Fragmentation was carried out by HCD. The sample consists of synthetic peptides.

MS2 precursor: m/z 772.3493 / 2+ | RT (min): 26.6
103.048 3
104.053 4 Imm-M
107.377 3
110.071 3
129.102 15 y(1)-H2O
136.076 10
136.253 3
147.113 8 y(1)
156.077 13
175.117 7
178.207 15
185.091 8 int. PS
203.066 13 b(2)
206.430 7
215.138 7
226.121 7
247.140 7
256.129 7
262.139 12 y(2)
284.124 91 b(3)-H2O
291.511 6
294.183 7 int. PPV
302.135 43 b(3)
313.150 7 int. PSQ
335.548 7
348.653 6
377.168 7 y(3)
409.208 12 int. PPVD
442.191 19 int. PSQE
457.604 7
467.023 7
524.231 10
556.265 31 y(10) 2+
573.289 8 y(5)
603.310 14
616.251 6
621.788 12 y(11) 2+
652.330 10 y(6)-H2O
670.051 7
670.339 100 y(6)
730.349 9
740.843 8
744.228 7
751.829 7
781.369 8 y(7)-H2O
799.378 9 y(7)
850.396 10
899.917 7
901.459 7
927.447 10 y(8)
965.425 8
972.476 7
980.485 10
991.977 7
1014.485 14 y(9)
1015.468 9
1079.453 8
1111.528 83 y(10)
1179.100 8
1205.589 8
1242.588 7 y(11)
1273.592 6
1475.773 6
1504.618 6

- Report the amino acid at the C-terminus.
  K (lysine).

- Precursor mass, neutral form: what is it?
  Subtract 1.00728 from the m/z and multiply the result by 2: 1542.684 Da.

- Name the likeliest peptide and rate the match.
  DSVMPSQEPPVDDK (almost certain)

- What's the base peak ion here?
  It is y(6) at m/z 670.339: the last 6 residues (PPVDDK), charge 1+.

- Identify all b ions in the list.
  b2 and b3.